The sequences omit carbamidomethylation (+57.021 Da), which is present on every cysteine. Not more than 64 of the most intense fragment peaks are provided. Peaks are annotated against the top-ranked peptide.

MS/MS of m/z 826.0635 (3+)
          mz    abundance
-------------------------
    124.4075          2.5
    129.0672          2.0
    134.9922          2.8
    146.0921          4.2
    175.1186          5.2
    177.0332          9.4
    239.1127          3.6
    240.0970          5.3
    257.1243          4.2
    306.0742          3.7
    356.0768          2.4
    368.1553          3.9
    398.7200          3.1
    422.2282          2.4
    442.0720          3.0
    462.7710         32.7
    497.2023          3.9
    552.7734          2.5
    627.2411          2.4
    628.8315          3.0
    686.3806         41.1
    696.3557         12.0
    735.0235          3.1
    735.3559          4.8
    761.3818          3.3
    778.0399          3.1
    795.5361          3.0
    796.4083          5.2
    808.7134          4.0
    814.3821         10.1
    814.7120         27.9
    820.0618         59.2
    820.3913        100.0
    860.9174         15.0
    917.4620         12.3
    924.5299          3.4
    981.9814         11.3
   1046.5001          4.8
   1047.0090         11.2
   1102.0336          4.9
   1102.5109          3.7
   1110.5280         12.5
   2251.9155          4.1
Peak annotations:
ion	m/z
y1+	175.1186
y7++	398.7200
y8+	924.5299
y8++	462.7710
y13++	696.3557
y15++	796.4083
y16++	860.9174
y17++	917.4620
y18++	981.9814
y19++	1046.5001
y20++	1110.5280
b2+	257.1243
y20-NH3++	1102.0336
b2-H2O+	239.1127
b2-NH3+	240.0970
b3-NH3+	368.1553
b4-NH3+	497.2023
p-H2O+++	820.0618
p-NH3+++	820.3913
y19++ iso1	1047.0090
Candidate peptides:
#1 QQQEELEAEHGTGDKPAAPRER [highly likely, 90%]
Formula: C101H162N34O39
Calculated mass: 2475.1738 Da
Backbone bonds with an ion: 10 of 21
Species: Homo sapiens

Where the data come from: The sample was prepared from Homo sapiens. The sample: strain: HEK293; material: cells; method: affinity purification LC-MS/MS, Q Exactive. enzyme=trypsin. Fragmentation method: HCD.